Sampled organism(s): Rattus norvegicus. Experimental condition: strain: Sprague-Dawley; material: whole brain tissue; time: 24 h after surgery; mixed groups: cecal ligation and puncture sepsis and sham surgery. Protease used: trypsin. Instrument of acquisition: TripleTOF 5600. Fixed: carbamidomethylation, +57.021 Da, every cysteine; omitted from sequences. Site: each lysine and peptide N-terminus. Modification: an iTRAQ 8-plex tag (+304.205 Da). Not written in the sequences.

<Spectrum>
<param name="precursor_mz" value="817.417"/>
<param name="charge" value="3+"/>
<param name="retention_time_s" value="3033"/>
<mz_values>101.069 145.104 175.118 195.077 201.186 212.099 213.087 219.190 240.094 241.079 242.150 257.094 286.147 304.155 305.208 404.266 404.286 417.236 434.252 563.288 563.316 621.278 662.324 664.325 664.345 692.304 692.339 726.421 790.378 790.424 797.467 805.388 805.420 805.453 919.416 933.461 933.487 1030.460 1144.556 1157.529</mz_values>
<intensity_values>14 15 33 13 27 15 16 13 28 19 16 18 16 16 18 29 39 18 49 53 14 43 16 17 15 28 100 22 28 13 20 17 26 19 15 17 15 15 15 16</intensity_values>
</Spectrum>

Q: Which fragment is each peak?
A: 175.12 (y1 +R) | 304.16 (y2 +E) | 417.24 (y3 +L) | 662.32 (y5 +NM) | 790.38 (y6 +Q) | 919.42 (y7 +E) | 434.25 (b1 +E) | 563.29 (b2 +E) | 692.34 (b3 +E) | 805.42 (b4 +L) | 933.49 (b5 +Q) | 286.15 (y2-H2O) | 1030.46 (y8-NH3) | 1157.53 (y9-H2O) | 1144.56 (b7-H2O) | 664.35 (a3) | 242.15 (int LQ) | 101.07 (immonium Q) | 305.21 (cleaved tag)

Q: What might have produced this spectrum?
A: EEELQQTLQQEQNMLER (very high)

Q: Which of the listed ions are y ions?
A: y1, y2, y3, y5, y6 and y7.

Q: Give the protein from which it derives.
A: Plectin (Plec, P30427), residues 2202 to 2218.

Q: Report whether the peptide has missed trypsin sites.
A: Zero.